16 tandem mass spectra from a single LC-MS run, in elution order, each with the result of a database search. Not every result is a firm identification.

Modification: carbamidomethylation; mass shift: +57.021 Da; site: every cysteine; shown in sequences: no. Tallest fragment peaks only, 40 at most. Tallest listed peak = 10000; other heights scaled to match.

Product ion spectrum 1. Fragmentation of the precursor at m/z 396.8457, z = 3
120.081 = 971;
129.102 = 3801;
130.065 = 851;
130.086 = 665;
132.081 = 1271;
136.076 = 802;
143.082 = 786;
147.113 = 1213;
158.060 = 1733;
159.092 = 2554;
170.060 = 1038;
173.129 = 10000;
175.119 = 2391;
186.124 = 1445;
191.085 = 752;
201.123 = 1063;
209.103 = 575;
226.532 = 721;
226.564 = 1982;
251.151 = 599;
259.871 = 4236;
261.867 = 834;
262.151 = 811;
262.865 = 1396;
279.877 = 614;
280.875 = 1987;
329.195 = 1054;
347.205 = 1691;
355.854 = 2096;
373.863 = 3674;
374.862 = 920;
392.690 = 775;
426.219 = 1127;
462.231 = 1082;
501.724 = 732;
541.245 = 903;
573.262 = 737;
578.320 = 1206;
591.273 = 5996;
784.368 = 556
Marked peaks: {"imm. W": 159.092, "y1": 175.119, "y6++": 392.690, "y3": 426.219, "y8++": 501.724, "y4": 541.245, "y6": 784.368}
Best match: WSMDKDHNR, probability 85%
Modifications: none

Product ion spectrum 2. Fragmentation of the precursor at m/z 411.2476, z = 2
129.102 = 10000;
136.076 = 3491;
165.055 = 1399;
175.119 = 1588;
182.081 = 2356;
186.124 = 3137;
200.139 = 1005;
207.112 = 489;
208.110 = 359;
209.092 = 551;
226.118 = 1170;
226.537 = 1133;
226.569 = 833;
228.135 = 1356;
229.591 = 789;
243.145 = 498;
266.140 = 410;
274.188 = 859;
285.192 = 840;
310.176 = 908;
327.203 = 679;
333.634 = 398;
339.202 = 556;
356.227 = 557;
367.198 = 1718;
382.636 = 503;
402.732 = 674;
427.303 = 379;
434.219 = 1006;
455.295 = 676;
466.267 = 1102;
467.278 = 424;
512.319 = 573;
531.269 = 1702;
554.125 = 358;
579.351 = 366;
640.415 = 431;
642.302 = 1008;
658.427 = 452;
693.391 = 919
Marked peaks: nothing assigned
Best match: unknown

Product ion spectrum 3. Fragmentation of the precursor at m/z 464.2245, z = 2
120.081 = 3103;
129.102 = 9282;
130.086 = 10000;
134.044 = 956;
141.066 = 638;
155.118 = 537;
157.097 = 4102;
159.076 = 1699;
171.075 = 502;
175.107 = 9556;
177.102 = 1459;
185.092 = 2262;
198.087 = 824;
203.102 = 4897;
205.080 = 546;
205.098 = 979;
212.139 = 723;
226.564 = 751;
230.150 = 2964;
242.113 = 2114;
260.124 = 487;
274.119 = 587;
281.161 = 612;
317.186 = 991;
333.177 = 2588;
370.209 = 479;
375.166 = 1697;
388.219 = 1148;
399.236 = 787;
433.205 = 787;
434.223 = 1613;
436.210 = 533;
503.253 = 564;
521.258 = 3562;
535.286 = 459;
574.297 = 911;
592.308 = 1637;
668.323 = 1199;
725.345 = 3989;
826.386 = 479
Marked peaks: {"imm. F": 120.081, "y1": 134.044, "TG-H2O internal": 141.066, "TG internal": 159.076, "a2": 175.107, "GF-CO internal": 177.102, "b2-H2O": 185.092, "b2": 203.102, "y2": 205.080, "GF internal": 205.098, "TK-H2O internal": 212.139, "TK internal": 230.150, "b3-H2O": 242.113, "b3": 260.124, "y3": 333.177, "STKA internal": 388.219, "y4": 434.223, "y5": 521.258, "y6": 668.323, "y7": 725.345, "y8": 826.386}
Best match: TTGFSTKAD, probability 99%
Modifications: none

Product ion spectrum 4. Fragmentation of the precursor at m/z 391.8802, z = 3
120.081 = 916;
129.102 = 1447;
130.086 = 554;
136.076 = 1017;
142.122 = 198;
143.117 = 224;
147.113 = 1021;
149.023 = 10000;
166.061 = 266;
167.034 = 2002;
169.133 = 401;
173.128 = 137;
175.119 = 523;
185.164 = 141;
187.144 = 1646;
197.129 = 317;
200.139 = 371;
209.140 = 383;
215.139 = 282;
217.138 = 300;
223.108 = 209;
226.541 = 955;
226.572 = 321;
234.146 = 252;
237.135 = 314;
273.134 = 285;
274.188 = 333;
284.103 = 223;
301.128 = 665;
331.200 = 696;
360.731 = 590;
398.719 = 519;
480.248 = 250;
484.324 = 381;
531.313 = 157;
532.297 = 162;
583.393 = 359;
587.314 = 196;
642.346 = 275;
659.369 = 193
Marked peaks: {"y1-H2O": 129.102, "y1-NH3": 130.086, "imm. Y": 136.076, "y1": 147.113, "a2": 187.144, "b2-H2O": 197.129, "b2": 215.139, "y2": 234.146, "y3": 331.200, "y7++": 398.719, "y8++": 480.248, "y5": 531.313, "precursor++": 587.314, "y6-NH3": 642.346, "y6": 659.369}
Best match: TIYHQSLPSK, probability 99%
Modifications: none

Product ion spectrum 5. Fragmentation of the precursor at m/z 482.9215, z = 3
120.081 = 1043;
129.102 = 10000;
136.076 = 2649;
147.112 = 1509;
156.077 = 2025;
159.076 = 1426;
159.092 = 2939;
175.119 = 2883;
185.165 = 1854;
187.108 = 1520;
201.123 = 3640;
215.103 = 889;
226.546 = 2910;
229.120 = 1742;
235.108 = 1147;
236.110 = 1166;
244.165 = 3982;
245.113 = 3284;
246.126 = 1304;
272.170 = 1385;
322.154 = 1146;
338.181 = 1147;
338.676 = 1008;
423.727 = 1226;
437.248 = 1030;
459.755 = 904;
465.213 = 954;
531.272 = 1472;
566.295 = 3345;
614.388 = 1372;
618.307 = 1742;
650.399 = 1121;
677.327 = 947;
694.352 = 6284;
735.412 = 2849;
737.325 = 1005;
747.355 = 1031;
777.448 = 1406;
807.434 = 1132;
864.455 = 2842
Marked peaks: {"a2": 185.165, "y3++": 187.108, "y4-NH3++": 229.120, "y2": 245.113, "y5": 531.272, "y6": 618.307, "y7": 747.355}
Best match: IVKDLMESGTKPE, probability 80%

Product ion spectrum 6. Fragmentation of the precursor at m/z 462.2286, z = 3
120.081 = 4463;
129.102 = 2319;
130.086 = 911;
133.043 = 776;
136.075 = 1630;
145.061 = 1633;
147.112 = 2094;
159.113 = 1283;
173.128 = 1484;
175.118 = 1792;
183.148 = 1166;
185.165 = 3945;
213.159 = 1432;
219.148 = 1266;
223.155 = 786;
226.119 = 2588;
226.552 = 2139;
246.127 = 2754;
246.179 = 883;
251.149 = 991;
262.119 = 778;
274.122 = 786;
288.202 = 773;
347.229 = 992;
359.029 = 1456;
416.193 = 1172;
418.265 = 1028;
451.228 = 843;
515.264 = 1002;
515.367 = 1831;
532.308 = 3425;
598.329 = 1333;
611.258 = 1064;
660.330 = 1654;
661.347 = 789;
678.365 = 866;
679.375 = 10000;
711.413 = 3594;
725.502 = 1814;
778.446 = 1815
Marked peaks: {"imm. C(cam)": 133.043, "y1": 175.118, "a2": 223.155, "b4++": 226.119, "b2": 251.149, "y2": 288.202, "b4": 451.228, "b5": 611.258, "y5": 660.330}
Best match: HIAECINEEIR selected as M+1, probability 90%
Modifications: only the fixed ones

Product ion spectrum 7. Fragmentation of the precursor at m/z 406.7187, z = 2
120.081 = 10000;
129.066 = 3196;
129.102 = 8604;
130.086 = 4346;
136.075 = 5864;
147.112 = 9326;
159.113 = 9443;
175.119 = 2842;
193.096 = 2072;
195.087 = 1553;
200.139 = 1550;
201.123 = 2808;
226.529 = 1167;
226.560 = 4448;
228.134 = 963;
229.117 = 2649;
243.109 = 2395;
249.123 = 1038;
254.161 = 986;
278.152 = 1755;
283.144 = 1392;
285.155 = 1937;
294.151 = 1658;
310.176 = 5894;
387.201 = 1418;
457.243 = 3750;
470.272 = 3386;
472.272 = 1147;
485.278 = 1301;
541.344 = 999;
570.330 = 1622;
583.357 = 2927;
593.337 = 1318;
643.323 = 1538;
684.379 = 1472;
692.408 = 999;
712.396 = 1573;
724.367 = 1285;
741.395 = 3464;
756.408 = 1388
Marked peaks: {"imm. F": 120.081, "b2": 129.066, "y1-H2O": 129.102, "y1-NH3": 130.086, "imm. Y": 136.075, "y1": 147.112, "NI-CO internal": 200.139, "NI internal": 228.134, "b3": 243.109, "GNI internal": 285.155, "y2": 310.176, "y3": 457.243, "y4": 570.330, "y5": 684.379, "y6-NH3": 724.367, "y6": 741.395}
Best match: AGNIFYK, probability 99%
Modifications: none

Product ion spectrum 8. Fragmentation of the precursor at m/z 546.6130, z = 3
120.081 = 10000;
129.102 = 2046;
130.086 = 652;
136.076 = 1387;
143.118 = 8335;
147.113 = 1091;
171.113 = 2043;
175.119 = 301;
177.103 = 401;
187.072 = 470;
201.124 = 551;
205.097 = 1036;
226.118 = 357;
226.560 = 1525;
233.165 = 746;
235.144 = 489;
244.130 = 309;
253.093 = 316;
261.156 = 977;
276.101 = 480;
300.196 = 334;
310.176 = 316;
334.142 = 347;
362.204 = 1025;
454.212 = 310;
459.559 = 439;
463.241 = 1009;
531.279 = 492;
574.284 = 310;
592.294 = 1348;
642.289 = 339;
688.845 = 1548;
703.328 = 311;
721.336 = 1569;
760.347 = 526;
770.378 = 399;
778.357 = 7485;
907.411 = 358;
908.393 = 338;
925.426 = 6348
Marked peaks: {"imm. F": 120.081, "y1-H2O": 129.102, "y1-NH3": 130.086, "imm. Y": 136.076, "y1": 147.113, "a2": 233.165, "b2": 261.156, "y2": 310.176, "y11+++": 459.559, "b5": 642.289, "y11++": 688.845}
Best match: LFHDEISEKEVYK selected as M+1, probability 65%

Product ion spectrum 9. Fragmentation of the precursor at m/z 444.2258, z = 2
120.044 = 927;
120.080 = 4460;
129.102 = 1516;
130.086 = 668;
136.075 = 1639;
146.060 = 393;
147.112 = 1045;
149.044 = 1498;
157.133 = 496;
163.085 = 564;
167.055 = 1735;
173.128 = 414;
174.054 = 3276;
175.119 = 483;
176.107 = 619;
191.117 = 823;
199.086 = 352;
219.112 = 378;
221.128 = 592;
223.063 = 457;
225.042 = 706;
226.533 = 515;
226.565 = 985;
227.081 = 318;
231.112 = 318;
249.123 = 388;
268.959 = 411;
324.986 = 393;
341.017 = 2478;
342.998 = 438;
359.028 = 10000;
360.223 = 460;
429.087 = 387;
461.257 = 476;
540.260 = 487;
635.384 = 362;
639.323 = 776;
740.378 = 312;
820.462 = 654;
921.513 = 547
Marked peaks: {"imm. F": 120.080, "imm. Y": 136.075, "y1": 175.119, "a2": 221.128, "b2-H2O": 231.112, "b2": 249.123, "y4": 540.260, "y5": 639.323, "y6": 740.378}
Best match: FTVMAYR, probability 65%

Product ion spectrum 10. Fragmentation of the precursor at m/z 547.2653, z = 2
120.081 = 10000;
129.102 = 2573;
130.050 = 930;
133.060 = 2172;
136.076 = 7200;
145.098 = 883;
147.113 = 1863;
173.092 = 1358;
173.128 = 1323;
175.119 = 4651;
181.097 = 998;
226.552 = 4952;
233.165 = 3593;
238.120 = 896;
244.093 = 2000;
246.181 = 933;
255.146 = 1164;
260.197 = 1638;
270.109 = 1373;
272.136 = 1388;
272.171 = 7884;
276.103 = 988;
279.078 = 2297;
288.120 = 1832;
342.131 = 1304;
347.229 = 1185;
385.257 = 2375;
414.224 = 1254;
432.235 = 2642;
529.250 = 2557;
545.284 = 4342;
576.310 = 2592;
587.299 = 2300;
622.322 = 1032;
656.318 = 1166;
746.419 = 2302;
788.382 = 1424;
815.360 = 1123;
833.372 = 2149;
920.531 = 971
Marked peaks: {"imm. F": 120.081, "y1-H2O": 129.102, "y1": 147.113, "a2": 233.165, "y2": 246.181, "PED internal": 342.131, "y5": 587.299, "y7-H2O": 815.360, "y7": 833.372}
Best match: FIDMPEDVK, probability 80%

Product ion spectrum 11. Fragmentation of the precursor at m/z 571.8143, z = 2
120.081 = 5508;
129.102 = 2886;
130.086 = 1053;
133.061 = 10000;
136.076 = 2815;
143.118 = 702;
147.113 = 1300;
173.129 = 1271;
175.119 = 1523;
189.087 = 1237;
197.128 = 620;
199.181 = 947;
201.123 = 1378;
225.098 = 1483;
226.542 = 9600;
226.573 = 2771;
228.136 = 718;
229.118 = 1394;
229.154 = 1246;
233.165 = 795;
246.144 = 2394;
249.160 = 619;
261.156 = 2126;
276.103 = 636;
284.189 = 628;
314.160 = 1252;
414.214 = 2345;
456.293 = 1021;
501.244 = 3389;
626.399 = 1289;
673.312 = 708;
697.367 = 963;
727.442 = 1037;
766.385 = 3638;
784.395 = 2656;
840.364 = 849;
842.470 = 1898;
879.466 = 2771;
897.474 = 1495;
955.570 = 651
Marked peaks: {"y1": 133.061, "imm. Y": 136.076, "SI-CO internal": 173.129, "PV internal": 197.128, "SI internal": 201.123, "HS internal": 225.098, "y2-H2O": 228.136, "y2-NH3": 229.118, "y2": 246.144, "a2": 249.160, "b3": 414.214, "b4": 501.244, "b6": 697.367, "b7-H2O": 766.385, "b7": 784.395, "b8-H2O": 879.466, "b8": 897.474}
Best match: YIHSPVSIIN, probability 99%
Modifications: none

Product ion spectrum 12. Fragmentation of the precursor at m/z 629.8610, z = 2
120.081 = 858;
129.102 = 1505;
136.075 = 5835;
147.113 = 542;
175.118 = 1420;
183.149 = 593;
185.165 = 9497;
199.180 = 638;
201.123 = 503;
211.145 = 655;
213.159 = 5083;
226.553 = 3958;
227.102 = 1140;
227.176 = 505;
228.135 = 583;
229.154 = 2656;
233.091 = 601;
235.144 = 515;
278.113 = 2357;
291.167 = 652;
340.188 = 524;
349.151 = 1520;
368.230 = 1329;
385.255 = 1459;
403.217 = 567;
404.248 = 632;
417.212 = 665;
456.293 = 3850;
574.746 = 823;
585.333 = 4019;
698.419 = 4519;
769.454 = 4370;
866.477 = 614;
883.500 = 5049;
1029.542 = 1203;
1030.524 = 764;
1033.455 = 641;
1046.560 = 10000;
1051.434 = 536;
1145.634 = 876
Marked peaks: {"imm. Y": 136.075, "y1": 175.118, "PI-CO internal": 183.149, "a2": 185.165, "PI internal": 211.145, "b2": 213.159, "YN internal": 278.113, "YNA internal": 349.151, "y3-NH3": 368.230, "y3": 385.255, "y4": 456.293, "y5": 585.333, "y6": 698.419, "y7": 769.454, "y8-NH3": 866.477, "y8": 883.500, "y9-NH3": 1029.542, "y9": 1046.560, "y10": 1145.634}
Best match: IVYNALEAPIR, probability 99%
Modifications: none

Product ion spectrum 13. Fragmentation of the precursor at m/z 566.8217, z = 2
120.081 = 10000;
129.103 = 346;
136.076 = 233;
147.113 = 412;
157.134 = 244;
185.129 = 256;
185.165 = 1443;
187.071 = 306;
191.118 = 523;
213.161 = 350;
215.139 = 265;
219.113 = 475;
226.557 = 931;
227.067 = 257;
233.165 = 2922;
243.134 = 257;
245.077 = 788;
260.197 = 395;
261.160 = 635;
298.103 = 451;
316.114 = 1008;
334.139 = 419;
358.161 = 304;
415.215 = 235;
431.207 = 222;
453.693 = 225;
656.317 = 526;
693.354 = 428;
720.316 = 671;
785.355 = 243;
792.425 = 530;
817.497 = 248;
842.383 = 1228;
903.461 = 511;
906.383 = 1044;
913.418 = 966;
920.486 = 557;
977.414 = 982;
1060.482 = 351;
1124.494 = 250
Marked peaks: {"imm. F": 120.081, "y1-H2O": 129.103, "y1": 147.113, "a2": 185.165, "b2": 213.161, "y2": 260.197, "y4-NH3": 415.215, "y6": 693.354, "y7": 792.425, "y8-NH3": 903.461, "y8": 920.486}
Best match: VIQVNFGDIK, probability 85%
Modifications: none

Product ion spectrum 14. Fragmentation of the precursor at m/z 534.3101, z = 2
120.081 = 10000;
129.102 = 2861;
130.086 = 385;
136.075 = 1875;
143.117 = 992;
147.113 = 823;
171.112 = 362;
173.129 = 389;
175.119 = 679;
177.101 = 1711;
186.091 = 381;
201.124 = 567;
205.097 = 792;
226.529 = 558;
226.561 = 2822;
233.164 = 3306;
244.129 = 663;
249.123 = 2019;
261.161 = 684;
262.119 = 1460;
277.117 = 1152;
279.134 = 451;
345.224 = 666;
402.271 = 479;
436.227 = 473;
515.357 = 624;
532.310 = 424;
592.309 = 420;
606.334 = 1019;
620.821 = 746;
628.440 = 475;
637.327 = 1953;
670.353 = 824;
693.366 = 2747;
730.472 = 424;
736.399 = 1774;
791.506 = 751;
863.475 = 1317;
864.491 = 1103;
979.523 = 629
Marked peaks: {"imm. F": 120.081, "y1-H2O": 129.102, "y1-NH3": 130.086, "imm. Y": 136.075, "y1": 147.113, "a2": 249.123, "b2": 277.117, "y4": 402.271, "y5": 515.357, "y6": 628.440, "y7": 791.506}
Best match: FEYIIAAIK, probability 90%
Modifications: none

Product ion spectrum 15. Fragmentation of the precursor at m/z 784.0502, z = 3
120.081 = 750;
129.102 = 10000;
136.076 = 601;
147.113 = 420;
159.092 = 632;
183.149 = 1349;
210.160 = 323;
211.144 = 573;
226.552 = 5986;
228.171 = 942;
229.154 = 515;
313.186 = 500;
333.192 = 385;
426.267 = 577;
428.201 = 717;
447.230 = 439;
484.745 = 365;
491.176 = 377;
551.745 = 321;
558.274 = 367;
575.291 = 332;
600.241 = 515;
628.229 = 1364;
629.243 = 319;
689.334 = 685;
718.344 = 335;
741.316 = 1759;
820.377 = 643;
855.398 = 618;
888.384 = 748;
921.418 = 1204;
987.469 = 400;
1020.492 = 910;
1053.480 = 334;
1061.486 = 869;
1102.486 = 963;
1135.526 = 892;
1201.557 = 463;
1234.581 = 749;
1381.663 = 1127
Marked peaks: {"imm. F": 120.081, "y1-H2O": 129.102, "imm. Y": 136.076, "y1": 147.113, "imm. W": 159.092, "b2-H2O": 210.160, "b2-NH3": 211.144, "b2": 228.171, "y2": 333.192, "b7++": 428.201, "y3": 447.230, "b8++": 484.745, "PDYD internal": 491.176, "b9++": 558.274, "y4": 575.291, "y5": 689.334, "b6": 718.344, "PDYDHI internal": 741.316, "y6": 820.377, "b7": 855.398, "y7": 921.418, "y8": 1020.492, "y17++": 1061.486, "y9": 1135.526, "y10": 1234.581, "y11": 1381.663}
Best match: KVPDYDHIFVDVTMNQNWK selected as M+1, probability 99%
Modifications: none

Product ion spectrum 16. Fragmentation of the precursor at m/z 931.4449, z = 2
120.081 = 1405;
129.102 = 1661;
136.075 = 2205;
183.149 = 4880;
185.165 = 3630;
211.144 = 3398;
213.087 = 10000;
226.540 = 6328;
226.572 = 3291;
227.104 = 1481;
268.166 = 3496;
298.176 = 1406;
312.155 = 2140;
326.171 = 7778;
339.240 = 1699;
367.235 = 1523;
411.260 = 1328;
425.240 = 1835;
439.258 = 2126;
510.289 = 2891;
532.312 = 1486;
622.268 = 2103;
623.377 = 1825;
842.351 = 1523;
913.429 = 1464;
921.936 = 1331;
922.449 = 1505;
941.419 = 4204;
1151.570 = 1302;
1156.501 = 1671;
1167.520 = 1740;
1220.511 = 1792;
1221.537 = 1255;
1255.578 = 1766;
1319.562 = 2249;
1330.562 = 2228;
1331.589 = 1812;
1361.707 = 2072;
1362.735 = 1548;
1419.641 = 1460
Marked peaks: {"imm. F": 120.081, "imm. Y": 136.075, "y5": 532.312, "b6": 842.351, "a7": 913.429, "precursor-H2O++": 922.449, "b7": 941.419, "b9": 1167.520}
Best match: WLEEHM[+15.9949]VPEYPLGVF, probability 80%

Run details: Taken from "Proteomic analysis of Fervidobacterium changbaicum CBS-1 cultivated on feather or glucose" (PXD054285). Organism of origin: Fervidobacterium changbaicum. Proteins were digested with trypsin. Run on Orbitrap Exploris 480.